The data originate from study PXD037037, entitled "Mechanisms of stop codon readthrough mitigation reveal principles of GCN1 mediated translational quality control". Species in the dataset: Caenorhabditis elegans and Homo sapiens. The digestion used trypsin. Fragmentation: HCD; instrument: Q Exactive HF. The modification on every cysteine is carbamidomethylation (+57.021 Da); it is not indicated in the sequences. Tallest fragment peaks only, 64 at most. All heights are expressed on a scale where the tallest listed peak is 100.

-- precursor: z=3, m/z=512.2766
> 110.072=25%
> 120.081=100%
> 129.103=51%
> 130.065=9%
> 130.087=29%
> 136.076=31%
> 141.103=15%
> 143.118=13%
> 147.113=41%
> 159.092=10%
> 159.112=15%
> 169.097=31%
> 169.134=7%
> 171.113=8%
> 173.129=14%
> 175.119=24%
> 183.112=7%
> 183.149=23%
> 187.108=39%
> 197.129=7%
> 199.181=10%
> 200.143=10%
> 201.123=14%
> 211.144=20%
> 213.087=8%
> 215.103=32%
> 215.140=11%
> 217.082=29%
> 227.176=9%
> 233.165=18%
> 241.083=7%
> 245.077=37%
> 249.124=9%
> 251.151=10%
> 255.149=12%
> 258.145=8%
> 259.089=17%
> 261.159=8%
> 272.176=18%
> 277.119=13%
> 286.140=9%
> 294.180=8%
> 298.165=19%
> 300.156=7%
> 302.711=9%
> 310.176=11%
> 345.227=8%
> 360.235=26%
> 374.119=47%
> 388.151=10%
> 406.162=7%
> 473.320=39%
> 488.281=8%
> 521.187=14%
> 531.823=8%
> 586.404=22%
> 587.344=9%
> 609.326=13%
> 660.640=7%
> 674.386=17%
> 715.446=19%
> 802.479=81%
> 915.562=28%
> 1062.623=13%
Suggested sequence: VDEEFISEIIGRK (confidence 99%)
Modifications: none
Error: +2.7 ppm
Bond coverage: 9 of 12
Source protein: Gut esterase 1 (ges-1, Q04457)
Peak assignments: 120.081 = F immonium, 802.479 = y7, 129.103 = y1-H2O, 374.119 = int. DEE, 147.113 = y1, 187.108 = a2, 473.320 = y4, 215.103 = b2, 130.087 = y1-NH3, 915.562 = y8, 360.235 = y3, 586.404 = y5, 715.446 = y6, 521.187 = int. DEEF, 1062.623 = y9, 388.151 = int. EEF-H2O, 531.823 = y9(2+), 406.162 = int. EEF